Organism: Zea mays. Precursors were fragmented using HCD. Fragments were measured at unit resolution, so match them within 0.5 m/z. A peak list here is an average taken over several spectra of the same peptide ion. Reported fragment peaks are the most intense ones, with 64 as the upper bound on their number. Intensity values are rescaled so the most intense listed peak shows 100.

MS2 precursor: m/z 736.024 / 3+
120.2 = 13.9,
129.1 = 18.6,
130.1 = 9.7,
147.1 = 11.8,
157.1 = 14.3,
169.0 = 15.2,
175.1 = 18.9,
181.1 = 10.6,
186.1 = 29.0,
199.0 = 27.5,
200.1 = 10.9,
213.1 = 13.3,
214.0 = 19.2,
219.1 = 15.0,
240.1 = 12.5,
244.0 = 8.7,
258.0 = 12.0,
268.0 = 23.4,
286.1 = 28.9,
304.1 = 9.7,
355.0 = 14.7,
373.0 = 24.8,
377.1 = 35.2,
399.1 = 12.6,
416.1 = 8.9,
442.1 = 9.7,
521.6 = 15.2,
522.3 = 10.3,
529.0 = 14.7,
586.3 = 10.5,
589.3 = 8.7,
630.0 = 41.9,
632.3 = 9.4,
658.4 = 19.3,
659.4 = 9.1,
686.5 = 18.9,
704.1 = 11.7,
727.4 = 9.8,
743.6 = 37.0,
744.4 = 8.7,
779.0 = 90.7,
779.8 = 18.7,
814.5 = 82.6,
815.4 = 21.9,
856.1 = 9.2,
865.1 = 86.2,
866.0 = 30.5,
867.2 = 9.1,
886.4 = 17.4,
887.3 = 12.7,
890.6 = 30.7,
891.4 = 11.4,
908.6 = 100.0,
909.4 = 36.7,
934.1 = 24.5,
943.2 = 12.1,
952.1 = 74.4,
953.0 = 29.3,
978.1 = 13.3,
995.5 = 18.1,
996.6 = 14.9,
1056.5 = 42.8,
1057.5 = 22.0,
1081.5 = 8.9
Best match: (ac)-SSSSSTAANISERPISPDTTR
Confidence: 0.99
Elemental formula: C88H148N28O38 | Intensity explained: 50% | Cleavages seen: 14 of 20 | Residues whose order the peaks leave open: S1-S2, E12-R13, P14-S16, P17-D18
Ions assigned:
- y1-H2O, 157.1
- y1, 175.1
- b2-H2O, 199.0
- b3-H2O, 286.1
- b3, 304.1
- y3, 377.1
- y10^2+, 586.3
- y5, 589.3
- y11^2+, 630.0
- b7-H2O, 632.3
- y12^2+, 686.5
- y13^2+, 743.6
- y14^2+, 779.0
- y15^2+, 814.5
- y16^2+, 865.1
- y8, 886.4
- y8 M+1, 887.3
- y17^2+, 908.6
- y18^2+, 952.1
- y19^2+, 995.5